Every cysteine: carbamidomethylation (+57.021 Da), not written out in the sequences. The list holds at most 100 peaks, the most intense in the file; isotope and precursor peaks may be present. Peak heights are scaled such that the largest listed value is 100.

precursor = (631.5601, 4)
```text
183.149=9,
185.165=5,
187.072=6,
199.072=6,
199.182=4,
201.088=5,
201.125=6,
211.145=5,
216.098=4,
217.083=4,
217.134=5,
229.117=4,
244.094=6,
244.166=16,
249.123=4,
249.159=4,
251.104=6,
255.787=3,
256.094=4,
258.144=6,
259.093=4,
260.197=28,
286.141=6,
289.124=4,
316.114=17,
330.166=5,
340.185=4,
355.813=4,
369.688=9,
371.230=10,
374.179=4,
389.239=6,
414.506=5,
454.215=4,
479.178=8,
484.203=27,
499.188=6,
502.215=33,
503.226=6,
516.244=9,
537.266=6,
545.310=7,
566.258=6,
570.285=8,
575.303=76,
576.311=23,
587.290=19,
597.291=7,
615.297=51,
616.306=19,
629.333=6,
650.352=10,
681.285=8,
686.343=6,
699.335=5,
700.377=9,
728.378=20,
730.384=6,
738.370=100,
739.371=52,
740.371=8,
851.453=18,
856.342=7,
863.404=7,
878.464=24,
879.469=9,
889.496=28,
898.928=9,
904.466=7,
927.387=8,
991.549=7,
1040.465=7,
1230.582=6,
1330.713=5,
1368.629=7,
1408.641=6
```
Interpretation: LGDTDLIAEVEHDYTIYGEELK 0.99
PTMs: none
Precursor error: +1.9 ppm
Explained intensity: 62%
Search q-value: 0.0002
Taxon: Helicobacter pylori
Precursor neutral mass: 2522.211 Da
Fragment annotation: 738.370 is y6, 575.303 is y5, 739.371 is y6 M+1, 615.297 is b6, 502.215 is b5, 260.197 is y2, 484.203 is b5-H2O, 576.311 is y5 M+1, 728.378 is b7, 616.306 is b6 M+1, 851.453 is y7, 316.114 is int(GEE), 371.230 is y3-H2O, 369.688 is y6++, 479.178 is int(YGEE), 740.371 is y6 M+2, 597.291 is b6-H2O, 187.072 is int(GE), 286.141 is b3, 199.072 is int(DT-H2O), 258.144 is a3, 1408.641 is b13, 1230.582 is y10, 389.239 is y3, 201.125 is int(DL-CO), 330.166 is int(TDL), 201.088 is int(AE), 259.093 is int(EE), 217.083 is int(DT), 229.117 is int(DL)

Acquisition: Conditions of this sample: organism: Helicobacter pylori. The protein sample was treated with trypsin for digestion.